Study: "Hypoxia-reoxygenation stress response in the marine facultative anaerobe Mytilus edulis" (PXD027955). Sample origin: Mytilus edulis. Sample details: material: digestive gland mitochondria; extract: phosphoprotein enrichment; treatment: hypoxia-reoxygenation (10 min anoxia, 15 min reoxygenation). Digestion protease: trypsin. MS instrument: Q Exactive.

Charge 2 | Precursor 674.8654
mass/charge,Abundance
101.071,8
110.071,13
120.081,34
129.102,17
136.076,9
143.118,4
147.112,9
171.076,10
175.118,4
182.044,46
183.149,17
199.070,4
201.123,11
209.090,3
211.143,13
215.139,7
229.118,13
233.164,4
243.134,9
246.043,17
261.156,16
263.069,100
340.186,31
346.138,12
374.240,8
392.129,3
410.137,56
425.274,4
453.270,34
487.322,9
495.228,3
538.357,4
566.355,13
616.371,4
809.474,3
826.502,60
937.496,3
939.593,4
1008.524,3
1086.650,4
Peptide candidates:
1) DM[Oxidation]FIPIELLNK - very high, 99%
Precursor error: +4.0 ppm | Bonds covered: 8 of 10 | Species: Mytilus edulis | Order not fixed by the main ion series: D1-M2, P5-I6
Interpreted peaks: 147.112 y1 +K, 261.156 y2 +N, 374.240 y3 +L, 487.322 y4 +L, 616.371 y5 +E, 826.502 y7 +PI, 939.593 y8 +I, 1086.650 y9 +F, 263.069 b2 +DM[Oxidation], 410.137 b3 +F, 129.102 y1-H2O, 809.474 y7-NH3, 199.070 b2-CH4SO, 346.138 b3-CH4SO, 392.129 b3-H2O, 183.149 int. IP-CO, 211.143 int. IP, 215.139 int. IE-CO, 243.134 int. IE, 340.186 int. PIE, 453.270 int. IPIE, 566.355 int. PIELL, 120.081 imm(F)